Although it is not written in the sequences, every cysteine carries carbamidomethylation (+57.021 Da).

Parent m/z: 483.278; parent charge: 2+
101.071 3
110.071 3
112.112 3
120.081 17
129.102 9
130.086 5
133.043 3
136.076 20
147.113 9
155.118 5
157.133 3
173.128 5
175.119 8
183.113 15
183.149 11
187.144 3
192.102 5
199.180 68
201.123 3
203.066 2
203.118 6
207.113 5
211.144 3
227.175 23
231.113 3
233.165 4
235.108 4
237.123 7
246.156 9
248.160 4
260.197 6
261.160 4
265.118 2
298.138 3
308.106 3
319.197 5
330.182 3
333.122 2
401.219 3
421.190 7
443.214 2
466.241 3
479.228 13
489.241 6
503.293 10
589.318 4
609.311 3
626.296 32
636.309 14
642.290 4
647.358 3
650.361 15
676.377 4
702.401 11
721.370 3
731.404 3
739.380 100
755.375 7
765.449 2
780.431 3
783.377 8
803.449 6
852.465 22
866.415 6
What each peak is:
147.11 y1 +K
248.16 y2 +T
319.20 y3 +A
479.23 y4 +C
626.30 y5 +F
739.38 y6 +I
852.47 y7 +I
227.18 b2 +II
647.36 b5 +IFC
129.10 y1-H2O
130.09 y1-NH3
231.11 y4-H2O²⁺
721.37 y6-H2O
199.18 a2
233.17 IF-CO internal
261.16 IF internal
308.11 FC internal
333.12 CAT internal
421.19 IFC internal
120.08 immonium F
133.04 immonium C(cam)
Putative peptide: IIIFCATK [confident, 99%]
Calculated mass: 964.5416 Da
Explained intensity: 58%
Cleavages seen: 7 of 7
Order not fixed by the main ion series: none

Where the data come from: Taxonomy: Nicotiana benthamiana. Experimental condition: material: leaf nuclear fractions and isolated Cajal bodies; extract: fluorescence-activated sorted nuclei and particles, crosslink reversed; method: label-free, Orbitrap Exploris 480, top20 HCD; pooled peak list. Digestion of the proteins employed trypsin. The software merged each recognised isotope cluster into one peak at charge 1.